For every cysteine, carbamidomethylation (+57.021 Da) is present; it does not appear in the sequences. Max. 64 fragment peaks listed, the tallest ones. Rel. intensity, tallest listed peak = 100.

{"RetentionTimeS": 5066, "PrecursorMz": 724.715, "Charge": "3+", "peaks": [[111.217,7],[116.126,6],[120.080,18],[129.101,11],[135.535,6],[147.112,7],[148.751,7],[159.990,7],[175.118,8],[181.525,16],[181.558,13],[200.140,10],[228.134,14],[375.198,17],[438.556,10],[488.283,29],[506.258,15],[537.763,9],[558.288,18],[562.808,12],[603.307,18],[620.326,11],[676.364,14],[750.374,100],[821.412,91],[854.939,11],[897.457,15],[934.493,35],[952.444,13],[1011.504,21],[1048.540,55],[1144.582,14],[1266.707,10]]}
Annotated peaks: y(1) 175.12 | y(3) 375.20 | y(4) 488.28 | y(5) 603.31 | y(6) 750.37 | y(7) 821.41 | y(8) 934.49 | y(9) 1048.54 | b(5) 558.29 | b(8) 897.46 | b(9) 1011.50 | b(9)++ 506.26 | b(10)++ 562.81 | b(12)++ 676.36 | y(10)-NH3 1144.58 | int. NL-CO 200.14 | int. NL 228.13 | Imm-F 120.08
Match: LSKDNPLENLNLAFDIAER (99%)
Mods: none
Monoisotopic mass: 2171.1222 Da
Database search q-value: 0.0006
Neutral mass: 2171.123 Da
Residues whose order the peaks leave open: L1-N5, P6-E8, A17-E18

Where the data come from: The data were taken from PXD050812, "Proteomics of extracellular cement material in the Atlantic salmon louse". Biological source: Lepeophtheirus salmonis. Sample details: material: cement (egg string material); time: adult female; extract: SDS-PAGE gel band at 100 kDa. Cleaved with trypsin. Acquired on Orbitrap Eclipse with HCD.